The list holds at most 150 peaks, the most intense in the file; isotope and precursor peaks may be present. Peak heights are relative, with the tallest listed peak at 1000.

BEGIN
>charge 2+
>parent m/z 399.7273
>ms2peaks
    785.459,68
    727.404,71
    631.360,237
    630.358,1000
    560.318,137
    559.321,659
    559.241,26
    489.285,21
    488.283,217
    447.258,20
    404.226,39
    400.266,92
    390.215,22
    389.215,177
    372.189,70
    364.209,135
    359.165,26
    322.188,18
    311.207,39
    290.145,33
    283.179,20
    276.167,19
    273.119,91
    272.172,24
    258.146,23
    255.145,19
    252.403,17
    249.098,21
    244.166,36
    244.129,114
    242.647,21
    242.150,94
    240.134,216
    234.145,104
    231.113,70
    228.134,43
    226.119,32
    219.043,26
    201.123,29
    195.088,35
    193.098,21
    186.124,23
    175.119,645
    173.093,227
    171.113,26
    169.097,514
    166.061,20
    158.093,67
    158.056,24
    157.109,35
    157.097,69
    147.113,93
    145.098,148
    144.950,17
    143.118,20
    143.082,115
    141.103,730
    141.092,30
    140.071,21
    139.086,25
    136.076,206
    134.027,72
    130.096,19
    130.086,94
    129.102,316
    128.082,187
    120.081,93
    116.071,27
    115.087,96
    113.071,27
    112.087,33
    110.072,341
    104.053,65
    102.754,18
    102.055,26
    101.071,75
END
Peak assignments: 112.087 -> immonium R-17, 115.087 -> internal AA-28, 141.103 -> a2, 143.082 -> internal AA, 143.118 -> internal AV-28, 157.109 -> y1-18, 158.093 -> y1-17, 169.097 -> b2, 171.113 -> internal AV, 175.119 -> y1, 240.134 -> b3, 242.150 -> internal AAV, 273.119 -> y2-17, 290.145 -> y2, 364.209 -> y7^2, 372.189 -> y3-17, 389.215 -> y3, 390.215 -> y3 M+1, 488.283 -> y4, 489.285 -> y4 M+1, 559.321 -> y5, 630.358 -> y6, 631.360 -> y6 M+1, 727.404 -> y7
Sequence: APAAVVDR (99%)
PTMs: none | Chemical formula: C34H59N11O11 | Calculated mass: 797.4396 Da | Precursor error: +0.6 ppm | Measured neutral mass: 797.440 Da

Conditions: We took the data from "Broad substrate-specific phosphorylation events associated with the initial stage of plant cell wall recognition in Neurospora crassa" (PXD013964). The sample comes from Neurospora crassa. Experimental condition: strain: FGSC 2489; genotype: wild type; medium: Vogel's salts, pre-grown on 2% sucrose; treatment: D-galacturonic acid + L-rhamnose; dose: 1 mM each; time: 2 minute. The digest was prepared with trypsin. Spectra were acquired on Q Exactive.